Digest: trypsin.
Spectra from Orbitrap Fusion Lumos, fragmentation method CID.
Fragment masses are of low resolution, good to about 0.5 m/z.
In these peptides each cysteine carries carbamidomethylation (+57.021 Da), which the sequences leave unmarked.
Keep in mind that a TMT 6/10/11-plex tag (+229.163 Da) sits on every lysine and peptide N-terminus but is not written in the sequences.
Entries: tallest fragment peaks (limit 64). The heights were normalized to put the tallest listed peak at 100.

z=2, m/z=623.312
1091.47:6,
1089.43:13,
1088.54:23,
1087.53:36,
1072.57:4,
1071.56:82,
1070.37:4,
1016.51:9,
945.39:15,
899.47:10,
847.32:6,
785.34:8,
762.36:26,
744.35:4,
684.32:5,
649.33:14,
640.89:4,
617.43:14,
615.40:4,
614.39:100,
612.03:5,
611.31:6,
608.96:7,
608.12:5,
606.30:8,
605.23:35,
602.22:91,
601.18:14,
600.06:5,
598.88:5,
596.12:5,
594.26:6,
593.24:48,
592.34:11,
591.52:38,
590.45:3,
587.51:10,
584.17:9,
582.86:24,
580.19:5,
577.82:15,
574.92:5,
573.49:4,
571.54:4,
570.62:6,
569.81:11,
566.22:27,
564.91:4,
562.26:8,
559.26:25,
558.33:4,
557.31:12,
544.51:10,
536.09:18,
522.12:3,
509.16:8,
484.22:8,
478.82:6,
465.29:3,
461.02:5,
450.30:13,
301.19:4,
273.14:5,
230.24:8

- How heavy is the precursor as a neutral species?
  Evaluating 2 × (m/z − 1.00728) gives 1244.609 Da.

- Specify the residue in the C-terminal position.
  Residue: arginine (R).

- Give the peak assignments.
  [(484.22, "y4"), (684.32, "y6 +SI"), (785.34, "y7 +T"), (945.39, "y8 +C"), (301.19, "b1 +A"), (562.26, "b3 +CT"), (649.33, "b4 +S"), (762.36, "b5 +I"), (899.47, "b6 +H"), (450.30, "b6^2+"), (1071.56, "b8 +GD"), (580.19, "y5-17"), (744.35, "b5-18"), (614.39, "prec-18^2+"), (1072.57, "b8 isotope")]

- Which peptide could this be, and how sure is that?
  1) ACTSIHGDR: 99%